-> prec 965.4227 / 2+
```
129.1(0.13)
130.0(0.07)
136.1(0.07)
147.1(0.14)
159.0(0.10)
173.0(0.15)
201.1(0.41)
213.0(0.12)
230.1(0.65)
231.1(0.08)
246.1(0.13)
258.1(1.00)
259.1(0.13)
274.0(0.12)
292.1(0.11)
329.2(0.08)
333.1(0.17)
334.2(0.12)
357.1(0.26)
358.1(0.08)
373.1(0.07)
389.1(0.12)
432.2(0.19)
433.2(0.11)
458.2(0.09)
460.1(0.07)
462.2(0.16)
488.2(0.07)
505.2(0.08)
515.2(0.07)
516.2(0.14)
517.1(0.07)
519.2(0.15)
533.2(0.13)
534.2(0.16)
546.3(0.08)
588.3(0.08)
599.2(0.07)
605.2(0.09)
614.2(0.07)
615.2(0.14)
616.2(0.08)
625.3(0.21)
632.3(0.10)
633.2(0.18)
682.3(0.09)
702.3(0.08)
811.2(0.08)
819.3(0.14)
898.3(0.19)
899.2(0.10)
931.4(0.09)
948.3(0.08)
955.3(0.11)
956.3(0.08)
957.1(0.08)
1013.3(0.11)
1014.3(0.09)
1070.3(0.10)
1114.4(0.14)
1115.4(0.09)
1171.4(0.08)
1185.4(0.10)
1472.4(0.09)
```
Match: [+57.0215]-AEVTGDDATDSWYSEVK
Confidence: likely, 70%
Other candidates: AE[+57.0215]VTGDDATDSWYSEVK [long shot, 10%]
What each peak is, assuming the first:
- y1, 147.1
- y2, 246.1
- y4, 462.2
- y5, 625.3
- y6, 811.2
- y7, 898.3
- y8, 1013.3
- y9, 1114.4
- y10, 1185.4
- y13, 1472.4
- b2, 258.1
- b3, 357.1
- b4, 458.2
- b5, 515.2
- a2, 230.1
- a3, 329.2
- b1 or y1-H2O, 129.1
- imm. Y, 136.1
- imm. W, 159.0
- y7 13C, 899.2
- y8 13C, 1014.3
- y9 13C, 1115.4

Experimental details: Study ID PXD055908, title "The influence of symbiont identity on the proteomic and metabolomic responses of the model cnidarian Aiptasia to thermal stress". The analysed material came from Exaiptasia diaphana. Conditions of this sample: material: host tissue fraction (symbionts removed). The digestion used trypsin. The fragmentation method was HCD, and the measurements were made on Orbitrap Fusion Lumos. Expect fragment mass errors of up to 0.5 m/z.